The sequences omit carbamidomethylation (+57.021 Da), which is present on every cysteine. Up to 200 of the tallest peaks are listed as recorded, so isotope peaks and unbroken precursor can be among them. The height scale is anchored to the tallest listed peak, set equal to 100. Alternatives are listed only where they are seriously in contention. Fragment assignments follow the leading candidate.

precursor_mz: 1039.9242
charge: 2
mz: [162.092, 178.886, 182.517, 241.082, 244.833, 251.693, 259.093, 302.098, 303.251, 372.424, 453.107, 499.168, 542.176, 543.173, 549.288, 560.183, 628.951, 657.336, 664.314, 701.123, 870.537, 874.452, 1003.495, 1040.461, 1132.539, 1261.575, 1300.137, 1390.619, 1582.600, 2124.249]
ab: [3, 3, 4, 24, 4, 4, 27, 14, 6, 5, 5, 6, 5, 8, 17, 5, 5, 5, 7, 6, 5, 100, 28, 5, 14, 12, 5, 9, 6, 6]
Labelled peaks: 549.288 (y5), 664.314 (y6), 874.452 (y8), 1003.495 (y9), 1132.539 (y10), 1261.575 (y11), 1390.619 (y12), 302.098 (b3), 560.183 (b5), 542.176 (b5-H2O), 241.082 (int. EE-H2O), 259.093 (int. EE)
Matches: {"DGEEEEEEEEPLDESSVK": "99%"}
PTMs: none
Elemental formula: C83H127N19O43
Precursor error: +0.2 ppm
Backbone bonds with an ion: 9 of 17
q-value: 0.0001
Species: Mus musculus
Order not shown by the fragments: D1-E3, P11-L12, E14-K18

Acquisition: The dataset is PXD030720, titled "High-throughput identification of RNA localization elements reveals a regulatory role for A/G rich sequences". Organism of origin: Mus musculus. Sample conditions: material: RNA pull-down eluate from differentiated neuronal cell lysate; extract: desthiobiotinylated RNA affinity purification. The enzyme used for digestion was trypsin. Measurements were performed with Q Exactive HF as the instrument. The peak lists were processed by MaxQuant, which moves fragments of known charge to their 1+ m/z.